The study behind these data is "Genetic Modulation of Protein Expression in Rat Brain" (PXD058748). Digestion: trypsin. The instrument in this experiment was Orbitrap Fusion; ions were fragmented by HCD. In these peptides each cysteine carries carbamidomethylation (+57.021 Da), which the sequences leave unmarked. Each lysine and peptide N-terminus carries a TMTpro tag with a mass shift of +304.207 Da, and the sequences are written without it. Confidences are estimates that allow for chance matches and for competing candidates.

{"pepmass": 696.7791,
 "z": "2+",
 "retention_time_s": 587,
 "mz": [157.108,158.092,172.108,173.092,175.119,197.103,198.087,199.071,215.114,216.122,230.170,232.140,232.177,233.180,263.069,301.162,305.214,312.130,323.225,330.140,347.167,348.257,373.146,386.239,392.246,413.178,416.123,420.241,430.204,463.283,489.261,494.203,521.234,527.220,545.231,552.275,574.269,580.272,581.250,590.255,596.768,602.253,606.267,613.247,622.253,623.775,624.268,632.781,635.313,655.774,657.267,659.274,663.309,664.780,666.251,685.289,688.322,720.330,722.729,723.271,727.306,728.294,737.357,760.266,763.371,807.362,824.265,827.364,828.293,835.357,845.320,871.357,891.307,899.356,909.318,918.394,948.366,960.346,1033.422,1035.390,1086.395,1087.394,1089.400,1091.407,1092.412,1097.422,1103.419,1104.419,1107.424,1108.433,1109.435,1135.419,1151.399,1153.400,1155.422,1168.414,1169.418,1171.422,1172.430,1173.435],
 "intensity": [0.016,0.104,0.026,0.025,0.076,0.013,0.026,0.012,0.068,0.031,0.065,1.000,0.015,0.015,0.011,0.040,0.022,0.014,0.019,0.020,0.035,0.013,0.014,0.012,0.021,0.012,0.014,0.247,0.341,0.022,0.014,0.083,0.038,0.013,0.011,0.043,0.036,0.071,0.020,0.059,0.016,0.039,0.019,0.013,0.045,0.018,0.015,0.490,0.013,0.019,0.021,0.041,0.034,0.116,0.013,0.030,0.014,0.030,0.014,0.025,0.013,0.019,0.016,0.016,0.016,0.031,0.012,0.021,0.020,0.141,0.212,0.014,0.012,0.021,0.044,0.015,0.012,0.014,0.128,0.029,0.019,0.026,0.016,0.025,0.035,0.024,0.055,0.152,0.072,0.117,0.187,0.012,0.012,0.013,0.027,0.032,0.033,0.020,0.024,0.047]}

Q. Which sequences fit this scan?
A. {"DCM(ox)GDM(ox)DGR": "99%"}

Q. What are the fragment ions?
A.
232.140	y2
430.204	y4-CH4SO
420.241	b1
835.357	b5-CH4SO
664.780	p-CH4SO^2+
158.092	y1-NH3
494.203	y4
175.119	y1
580.272	b2
215.114	y2-NH3
909.318	y8-CH4SO
552.275	a2
602.253	y6-CH4SO
347.167	y3
663.309	b3-CH4SO
720.330	b4-CH4SO
1097.422	b7-CH4SO
305.214	intact tag
392.246	a1
899.356	b5
330.140	y3-NH3
157.108	y1-H2O
871.357	a5
666.251	y6
727.306	b3
545.231	y5-CH4SO